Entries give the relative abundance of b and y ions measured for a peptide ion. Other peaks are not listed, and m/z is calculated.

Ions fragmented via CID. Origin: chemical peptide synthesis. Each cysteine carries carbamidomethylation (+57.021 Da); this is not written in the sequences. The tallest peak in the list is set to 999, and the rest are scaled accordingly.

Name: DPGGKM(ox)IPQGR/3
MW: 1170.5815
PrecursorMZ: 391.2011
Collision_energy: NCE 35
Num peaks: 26
175.119 45 y1
213.087 104 b2
228.116 8 b5^2
229.130 704 y4^2
232.140 45 y2
270.108 48 b3
285.672 26 y5^2
301.634 57 b6^2
327.130 31 b4
358.176 551 b7^2
359.189 32 y6^2
360.199 107 y3
406.702 81 b8^2
423.237 50 y7^2
451.747 221 y8^2
455.225 54 b5
457.252 999 y4
470.731 73 b9^2
480.258 602 y9^2
499.242 83 b10^2
528.785 70 y10^2
570.336 23 y5
602.260 205 b6
715.344 137 b7
717.371 6 y6
845.466 1 y7

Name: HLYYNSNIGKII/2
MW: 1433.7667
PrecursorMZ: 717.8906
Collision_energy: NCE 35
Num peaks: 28
245.186 38 y2
251.150 107 b2
329.218 20 y6^2
373.281 26 y3
414.214 43 b3
430.302 74 y4
446.701 26 b7^2
503.243 35 b8^2
511.287 22 y9^2
543.386 39 y5
577.277 40 b4
592.819 27 y10^2
595.801 44 b10^2
649.361 4 y11^2
652.343 999 b11^2
657.429 44 y6
691.320 85 b5
744.461 28 y7
778.352 22 b6
858.504 27 y8
892.395 37 b7
1005.479 292 b8
1021.568 80 y9
1062.500 121 b9
1184.631 241 y10
1190.595 103 b10
1297.715 38 y11
1303.679 11 b11

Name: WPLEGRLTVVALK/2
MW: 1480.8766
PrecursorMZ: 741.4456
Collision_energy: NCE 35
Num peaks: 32
260.197 180 y2
284.139 82 b2
331.234 359 y3
370.198 17 b6^2
372.255 64 y7^2
397.223 115 b3
430.302 265 y4
450.305 11 y8^2
477.264 77 b8^2
526.266 288 b4
526.798 288 b9^2
529.371 141 y5
543.338 122 y10^2
576.332 521 b10^2
583.287 54 b5
599.880 180 y11^2
611.851 759 b11^2
630.419 114 y6
648.406 999 y12^2
668.393 360 b12^2
743.503 6 y7
852.473 114 b7
899.604 58 y8
953.520 90 b8
956.625 443 y9
1052.589 352 b9
1085.668 167 y10
1151.657 723 b10
1198.752 193 y11
1222.694 836 b11
1295.805 49 y12
1335.778 884 b12

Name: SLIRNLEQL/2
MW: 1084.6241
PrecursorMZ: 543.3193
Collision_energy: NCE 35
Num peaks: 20
201.123 55 b2
260.160 132 y2
314.207 22 b3
349.221 3 b6^2
386.719 1 y6^2
389.203 60 y3
413.743 118 b7^2
443.261 36 y7^2
470.309 119 b4
477.772 999 b8^2
499.803 4 y8^2
502.287 15 y4
584.352 18 b5
616.330 39 y5
697.436 231 b6
772.431 63 y6
826.478 421 b7
885.515 93 y7
954.537 113 b8
998.599 1 y8

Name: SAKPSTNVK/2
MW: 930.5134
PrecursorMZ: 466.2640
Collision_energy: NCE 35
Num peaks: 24
147.113 15 y1
159.076 11 b2
192.616 1 b4^2
231.140 1 y4^2
236.132 1 b5^2
246.181 11 y2
274.656 7 y5^2
287.171 24 b3
323.182 12 y6^2
343.677 10 b7^2
360.224 4 y3
384.224 15 b4
387.229 341 y7^2
393.211 8 b8^2
422.748 22 y8^2
461.272 6 y4
471.256 7 b5
548.304 27 y5
572.304 7 b6
645.357 999 y6
686.347 31 b7
773.452 38 y7
785.415 51 b8
844.489 1 y8

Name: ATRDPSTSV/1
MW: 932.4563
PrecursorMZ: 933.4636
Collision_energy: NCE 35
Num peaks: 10
329.193 98 b3
444.220 999 b4
490.251 88 y5
541.273 6 b5
605.278 22 y6
628.305 26 b6
729.353 46 b7
761.379 67 y7
816.385 150 b8
862.427 22 y8

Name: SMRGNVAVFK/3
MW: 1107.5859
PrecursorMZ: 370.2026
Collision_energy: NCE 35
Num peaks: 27
147.113 58 y1
188.094 12 b3^2
197.128 66 y3^2
219.080 54 b2
232.647 157 y4^2
273.626 40 b5^2
282.181 88 y5^2
294.181 219 y2
323.160 440 b6^2
339.203 27 y6^2
358.679 350 b7^2
367.713 1 y7^2
375.181 23 b3
393.250 999 y3
408.213 39 b8^2
432.202 23 b4
445.764 486 y8^2
464.287 950 y4
481.747 36 b9^2
511.284 177 y9^2
546.245 124 b5
563.355 52 y5
645.314 162 b6
677.398 1 y6
716.351 32 b7
734.420 4 y7
815.419 11 b8

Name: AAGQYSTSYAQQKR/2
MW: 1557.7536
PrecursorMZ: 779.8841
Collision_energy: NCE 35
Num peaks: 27
303.214 181 y2
328.162 79 b4
431.272 292 y3
491.225 215 b5
491.259 215 y8^2
534.775 16 y9^2
559.331 187 y4
578.257 122 b6
616.307 302 y10^2
630.368 464 y5
680.336 333 y11^2
692.828 29 b13^2
708.847 990 y12^2
744.365 681 y13^2
766.337 39 b8
793.432 322 y6
880.464 719 y7
929.400 27 b9
981.511 428 y8
1000.437 20 b10
1068.543 999 y9
1128.496 65 b11
1231.607 550 y10
1256.554 66 b12
1359.665 11 y11
1384.649 118 b13
1416.687 16 y12